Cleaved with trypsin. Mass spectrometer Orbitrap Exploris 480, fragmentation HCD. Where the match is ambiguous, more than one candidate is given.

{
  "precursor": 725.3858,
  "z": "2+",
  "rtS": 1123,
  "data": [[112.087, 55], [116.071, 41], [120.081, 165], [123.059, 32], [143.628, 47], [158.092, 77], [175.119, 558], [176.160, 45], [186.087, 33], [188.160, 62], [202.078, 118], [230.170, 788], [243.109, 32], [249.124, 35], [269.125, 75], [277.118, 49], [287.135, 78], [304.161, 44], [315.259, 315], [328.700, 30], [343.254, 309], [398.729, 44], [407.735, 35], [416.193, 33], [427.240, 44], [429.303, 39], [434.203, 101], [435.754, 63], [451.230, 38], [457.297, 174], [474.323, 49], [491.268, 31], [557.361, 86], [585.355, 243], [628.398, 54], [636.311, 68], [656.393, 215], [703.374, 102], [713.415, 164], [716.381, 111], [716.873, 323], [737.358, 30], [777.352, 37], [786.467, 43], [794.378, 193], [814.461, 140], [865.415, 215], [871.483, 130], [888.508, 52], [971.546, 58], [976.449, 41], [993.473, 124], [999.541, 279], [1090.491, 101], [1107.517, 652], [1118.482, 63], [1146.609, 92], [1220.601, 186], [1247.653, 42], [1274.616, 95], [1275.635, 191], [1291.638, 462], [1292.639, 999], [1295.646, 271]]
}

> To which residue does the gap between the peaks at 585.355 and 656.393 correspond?
The difference is 71.038, which corresponds to alanine (A), residue mass 71.037.

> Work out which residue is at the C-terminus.
Arginine [R].

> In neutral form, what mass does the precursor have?
1448.757 Da; that is (m/z − 1.00728) times 2.

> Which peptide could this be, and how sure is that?
[TMT6plex]-INQAGTGQFER
ID confidence: very strong

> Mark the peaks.
112.09 is imm R-17, 120.08 is imm F, 158.09 is y1-17, 175.12 is y1, 186.09 is int. GQ, 230.17 is cleaved tag, 243.11 is int. NQ, 249.12 is int. FE-28, 277.12 is int. FE, 287.14 is y2-17, 304.16 is y2, 315.26 is a1, 343.25 is b1, 429.30 is a2, 434.20 is y3-17, 451.23 is y3, 457.30 is b2, 557.36 is a3, 585.36 is b3, 628.40 is a4, 636.31 is y5, 656.39 is b4, 713.42 is b5, 716.38 is parent-18(2+), 716.87 is parent-17(2+), 737.36 is y6, 777.35 is y7-17, 786.47 is a6, 794.38 is y7, 814.46 is b6, 865.42 is y8, 871.48 is b7, 971.55 is a8, 976.45 is y9-17, 993.47 is y9, 999.54 is b8, 1090.49 is y10-17, 1107.52 is y10, 1146.61 is b9

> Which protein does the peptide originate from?
Fe-S cluster assembly protein SufB (sufB, A0A1Z3W6R6, Chryseobacterium indologenes), residues 214 to 224; number of other genes with the same peptide: 2.

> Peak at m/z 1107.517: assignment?
Peak m/z 1107.517 -> y10: the last 10 residues (NQAGTGQFER), charge 1+.

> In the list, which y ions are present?
y1, y2, y3, y5, y6, y7, y8, y9 and y10.

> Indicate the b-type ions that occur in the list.
b1, b2, b3, b4, b5, b6, b7, b8 and b9.